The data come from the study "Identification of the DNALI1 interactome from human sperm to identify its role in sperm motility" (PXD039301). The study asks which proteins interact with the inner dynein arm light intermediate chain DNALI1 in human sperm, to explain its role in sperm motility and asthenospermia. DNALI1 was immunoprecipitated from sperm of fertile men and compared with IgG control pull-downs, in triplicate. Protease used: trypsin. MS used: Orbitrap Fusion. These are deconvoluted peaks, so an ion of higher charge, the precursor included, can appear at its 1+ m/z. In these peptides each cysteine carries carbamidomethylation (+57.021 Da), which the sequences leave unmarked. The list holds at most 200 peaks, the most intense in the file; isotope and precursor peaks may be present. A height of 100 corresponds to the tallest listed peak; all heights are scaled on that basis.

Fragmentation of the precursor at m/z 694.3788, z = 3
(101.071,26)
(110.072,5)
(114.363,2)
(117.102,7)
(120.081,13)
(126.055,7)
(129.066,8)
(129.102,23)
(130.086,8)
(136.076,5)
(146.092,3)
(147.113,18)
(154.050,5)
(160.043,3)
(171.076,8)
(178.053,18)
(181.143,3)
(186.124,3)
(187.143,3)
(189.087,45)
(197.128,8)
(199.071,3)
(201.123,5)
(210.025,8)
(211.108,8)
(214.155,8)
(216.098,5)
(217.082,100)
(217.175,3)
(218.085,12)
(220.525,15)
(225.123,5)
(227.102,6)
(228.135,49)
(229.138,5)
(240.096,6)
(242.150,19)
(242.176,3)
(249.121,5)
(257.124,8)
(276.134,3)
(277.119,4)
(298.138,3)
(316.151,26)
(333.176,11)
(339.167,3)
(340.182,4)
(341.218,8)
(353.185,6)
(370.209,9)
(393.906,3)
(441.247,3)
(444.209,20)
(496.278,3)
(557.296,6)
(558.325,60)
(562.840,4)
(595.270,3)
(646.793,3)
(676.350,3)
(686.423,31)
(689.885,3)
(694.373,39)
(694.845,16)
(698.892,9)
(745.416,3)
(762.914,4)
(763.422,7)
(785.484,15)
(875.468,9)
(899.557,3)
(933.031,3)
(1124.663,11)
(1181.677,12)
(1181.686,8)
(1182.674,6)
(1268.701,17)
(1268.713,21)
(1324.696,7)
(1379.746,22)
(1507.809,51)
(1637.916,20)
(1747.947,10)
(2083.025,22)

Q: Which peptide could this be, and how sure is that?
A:
  SEVQLQQSGPELVKPGASVK	99%

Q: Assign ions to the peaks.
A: b_2 = 217.082; y_6 = 558.325; y_15-NH3 = 1507.809; internal VQ = 228.135; a_2 = 189.087; y_7 = 686.423; b_3 = 316.151; imm. Q = 101.071; y_1-H2O = 129.102; y_14-NH3 = 1379.746; y_13 = 1268.713; b_4 = 444.209; y_16 = 1637.916; internal QL = 242.150; y_1 = 147.113; y_8 = 785.484; b_2 M+1 = 218.085; y_11 = 1124.663; y_17-H2O = 1747.947; internal QLQ = 370.209; y_14^2 = 698.892; internal GA = 129.066; y_1-NH3 = 130.086; internal QQ = 257.124; y_12 = 1181.686; internal VQL = 341.218; internal QL-CO = 214.155; y_15^2 M+1 = 763.422; internal PE = 227.102; b_5 = 557.296; internal QS = 216.098; internal VQ M+1 = 229.138; y_11^2 = 562.840; y_15^2 = 762.914; b_2-H2O = 199.071; y_18^2 = 933.031; y_14-H2O^2 = 689.885; b_3-H2O = 298.138

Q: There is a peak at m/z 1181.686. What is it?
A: The peak at m/z 1181.686 belongs to y_12, i.e. the last 12 residues (GPELVKPGASVK), charge 1+.

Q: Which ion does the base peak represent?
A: The peak at m/z 217.082 comes from b_2, that is, the first 2 residues (SE), charge 1+.